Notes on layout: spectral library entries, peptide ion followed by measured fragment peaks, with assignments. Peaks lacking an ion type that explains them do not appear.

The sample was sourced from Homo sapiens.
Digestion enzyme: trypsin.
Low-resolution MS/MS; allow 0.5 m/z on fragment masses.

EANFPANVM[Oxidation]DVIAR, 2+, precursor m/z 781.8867
297.15 77 b3-H2O
462.24 93 b4
551.42 323 y10²⁺
624.89 197 y11²⁺
717.53 104 y13²⁺
720.26 196 y6
825.50 84 b8-H2O
933.67 128 y8
1004.67 109 y9
1101.67 999 y10
1102.73 89 y10 iso1
Estimated probability: 99%

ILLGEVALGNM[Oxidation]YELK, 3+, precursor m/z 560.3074
405.35 135 b8²⁺
407.33 129 y6²⁺
433.75 138 b9²⁺
435.65 196 y7²⁺
492.34 506 y8²⁺
526.33 114 b5
527.69 210 y9²⁺
552.33 158 y4
577.60 144 y10²⁺
625.41 229 b6
670.60 143 y12²⁺
696.51 792 b7
697.50 153 b7 iso1
710.46 191 b13²⁺
727.09 999 y13²⁺
767.24 145 b14²⁺
809.60 192 b8
813.41 244 y6
870.46 817 y7
871.45 181 y7 iso1
Estimated probability: 99%